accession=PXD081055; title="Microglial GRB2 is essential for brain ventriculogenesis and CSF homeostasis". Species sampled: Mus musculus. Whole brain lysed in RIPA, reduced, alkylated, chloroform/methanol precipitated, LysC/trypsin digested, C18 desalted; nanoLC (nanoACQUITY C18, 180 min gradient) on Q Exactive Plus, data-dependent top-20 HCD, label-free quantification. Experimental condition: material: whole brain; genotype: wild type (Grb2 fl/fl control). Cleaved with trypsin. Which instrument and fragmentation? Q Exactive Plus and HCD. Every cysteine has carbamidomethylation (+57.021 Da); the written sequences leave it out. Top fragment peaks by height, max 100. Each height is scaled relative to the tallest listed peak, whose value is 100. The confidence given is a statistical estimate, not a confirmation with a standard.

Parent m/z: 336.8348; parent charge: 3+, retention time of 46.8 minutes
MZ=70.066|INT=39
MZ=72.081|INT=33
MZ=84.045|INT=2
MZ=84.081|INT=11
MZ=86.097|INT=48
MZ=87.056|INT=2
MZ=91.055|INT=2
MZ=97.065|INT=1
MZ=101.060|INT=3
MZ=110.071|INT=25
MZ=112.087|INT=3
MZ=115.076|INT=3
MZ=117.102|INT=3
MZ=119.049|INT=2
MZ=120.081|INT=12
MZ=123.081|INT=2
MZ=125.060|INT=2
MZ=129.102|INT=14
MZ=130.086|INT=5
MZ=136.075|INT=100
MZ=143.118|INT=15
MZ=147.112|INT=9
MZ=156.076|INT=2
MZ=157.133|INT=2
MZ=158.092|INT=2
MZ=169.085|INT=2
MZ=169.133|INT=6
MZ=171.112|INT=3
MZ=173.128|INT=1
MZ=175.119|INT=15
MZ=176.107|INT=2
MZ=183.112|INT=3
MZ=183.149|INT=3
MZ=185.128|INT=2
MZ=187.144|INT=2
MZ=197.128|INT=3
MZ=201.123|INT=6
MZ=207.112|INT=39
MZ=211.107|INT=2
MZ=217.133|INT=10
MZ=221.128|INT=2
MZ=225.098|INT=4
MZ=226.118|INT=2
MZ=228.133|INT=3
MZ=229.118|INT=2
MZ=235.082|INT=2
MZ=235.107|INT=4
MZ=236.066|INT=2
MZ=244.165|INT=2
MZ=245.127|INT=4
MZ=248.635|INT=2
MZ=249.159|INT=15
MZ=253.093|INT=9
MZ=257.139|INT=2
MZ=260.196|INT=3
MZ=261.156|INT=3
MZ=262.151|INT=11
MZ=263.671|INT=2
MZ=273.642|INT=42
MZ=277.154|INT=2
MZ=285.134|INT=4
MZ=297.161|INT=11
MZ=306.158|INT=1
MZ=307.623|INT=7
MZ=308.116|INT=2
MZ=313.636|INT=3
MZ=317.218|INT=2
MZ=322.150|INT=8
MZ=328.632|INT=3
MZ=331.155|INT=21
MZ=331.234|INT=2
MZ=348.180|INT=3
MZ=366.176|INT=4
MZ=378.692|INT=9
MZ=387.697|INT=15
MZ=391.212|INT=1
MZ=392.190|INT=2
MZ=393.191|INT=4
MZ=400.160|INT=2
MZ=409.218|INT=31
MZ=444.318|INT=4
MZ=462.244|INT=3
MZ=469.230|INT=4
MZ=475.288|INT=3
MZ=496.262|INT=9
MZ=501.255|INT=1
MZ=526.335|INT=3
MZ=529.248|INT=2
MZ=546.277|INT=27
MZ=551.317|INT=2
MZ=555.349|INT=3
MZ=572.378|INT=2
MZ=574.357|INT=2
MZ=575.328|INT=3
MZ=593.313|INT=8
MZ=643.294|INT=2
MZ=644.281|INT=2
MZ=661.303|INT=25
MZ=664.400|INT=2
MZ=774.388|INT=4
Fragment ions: 175.119 [y1 +R] | 262.151 [y2 +S] | 409.218 [y3 +F] | 546.277 [y4 +H] | 273.642 [y4++] | 661.303 [y5 +D] | 331.155 [y5++] | 774.388 [y6 +L] | 387.697 [y6++] | 469.230 [y7++ +Y] | 235.107 [b2 +AY] | 158.092 [y1-NH3] | 245.127 [y2-NH3] | 391.212 [y3-H2O] | 392.190 [y3-NH3] | 529.248 [y4-NH3] | 643.294 [y5-H2O] | 644.281 [y5-NH3] | 322.150 [y5-H2O++] | 378.692 [y6-H2O++] | 207.112 [a2] | 201.123 [internal LD-CO] | 225.098 [internal DH-CO] | 229.118 [internal LD] | 249.159 [internal YL-CO] | 253.093 [internal DH] | 257.139 [internal HF-CO] | 277.154 [internal YL] | 285.134 [internal HF] | 366.176 [internal LDH] | 400.160 [internal DHF] | 86.097 [Imm-L/I] | 110.071 [Imm-H] | 112.087 [Imm-R-NH3] | 120.081 [Imm-F] | 136.075 [Imm-Y]
Best hit: AYLDHFSR
Match probability: 99%
Elemental formula: C46H65N13O13
Mass error: +0.1 ppm
Cleavages seen: 7 of 7
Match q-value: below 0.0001
Source protein: Inactive hydroxysteroid dehydrogenase-like protein 1 (Hsdl1, Q8BTX9)
Location: 223-230
Species: Mus musculus
Residues whose order the peaks leave open: none